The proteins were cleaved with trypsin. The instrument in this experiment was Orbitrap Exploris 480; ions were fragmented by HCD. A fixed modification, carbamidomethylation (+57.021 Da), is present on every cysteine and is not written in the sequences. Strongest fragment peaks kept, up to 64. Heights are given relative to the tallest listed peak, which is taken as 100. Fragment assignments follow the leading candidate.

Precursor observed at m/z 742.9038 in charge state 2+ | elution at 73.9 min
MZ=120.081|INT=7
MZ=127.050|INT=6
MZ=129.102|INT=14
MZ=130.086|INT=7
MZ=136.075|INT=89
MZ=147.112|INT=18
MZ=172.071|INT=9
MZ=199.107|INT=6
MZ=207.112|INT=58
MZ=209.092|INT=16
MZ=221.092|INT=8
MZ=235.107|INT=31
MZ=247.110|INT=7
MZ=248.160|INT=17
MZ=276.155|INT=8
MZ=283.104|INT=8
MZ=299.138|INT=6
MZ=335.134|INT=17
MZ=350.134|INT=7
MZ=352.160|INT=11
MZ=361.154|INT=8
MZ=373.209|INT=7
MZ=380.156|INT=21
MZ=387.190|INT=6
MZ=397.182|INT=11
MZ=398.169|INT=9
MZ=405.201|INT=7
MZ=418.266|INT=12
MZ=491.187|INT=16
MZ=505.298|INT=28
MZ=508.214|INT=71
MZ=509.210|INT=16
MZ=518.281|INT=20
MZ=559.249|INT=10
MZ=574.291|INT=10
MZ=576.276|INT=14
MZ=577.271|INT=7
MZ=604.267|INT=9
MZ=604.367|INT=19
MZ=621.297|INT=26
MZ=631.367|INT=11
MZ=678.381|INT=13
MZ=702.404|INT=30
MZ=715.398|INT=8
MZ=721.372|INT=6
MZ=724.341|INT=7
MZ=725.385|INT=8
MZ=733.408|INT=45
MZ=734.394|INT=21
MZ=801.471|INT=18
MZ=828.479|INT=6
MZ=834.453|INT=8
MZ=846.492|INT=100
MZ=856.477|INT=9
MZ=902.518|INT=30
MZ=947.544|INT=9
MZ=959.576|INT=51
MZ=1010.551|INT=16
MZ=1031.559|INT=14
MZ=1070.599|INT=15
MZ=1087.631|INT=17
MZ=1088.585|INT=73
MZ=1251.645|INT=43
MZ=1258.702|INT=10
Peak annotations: y1-H2O at 129.102 | y1-NH3 at 130.086 | y1 at 147.112 | GN internal at 172.071 | a2 at 199.107 | b2-H2O at 209.092 | y2 at 248.160 | b4-H2O at 380.156 | PGNQ internal at 397.182 | b4 at 398.169 | y4 at 418.266 | y5 at 505.298 | b5-H2O at 508.214 | y6 at 604.367 | b6-H2O at 621.297 | y13(2+) at 678.381 | y7-H2O at 715.398 | y7 at 733.408 | precursor-NH3(2+) at 734.394 | y8-H2O at 828.479 | y8 at 846.492 | y9 at 959.576 | y10-NH3 at 1070.599 | y10 at 1087.631 | y12 at 1258.702
Best hit: EPGNQILEVSGLTK [near certain]
Theoretical neutral mass: 1483.7882 Da; Precursor mass error: +3.2 ppm; Matched intensity: 46%; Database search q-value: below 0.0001; Observed mass: 1483.793 Da
Likely co-fragmented peptide: AYYGETVAILEEK/2 at m/z 743.38, with b2 at 235.107 | y2 at 276.155 | y4 at 518.281 | y5 at 631.367 | y6 at 702.404 | y7 at 801.471 | y8 at 902.518 | y9 at 1031.559 | y10 at 1088.585 | y11 at 1251.645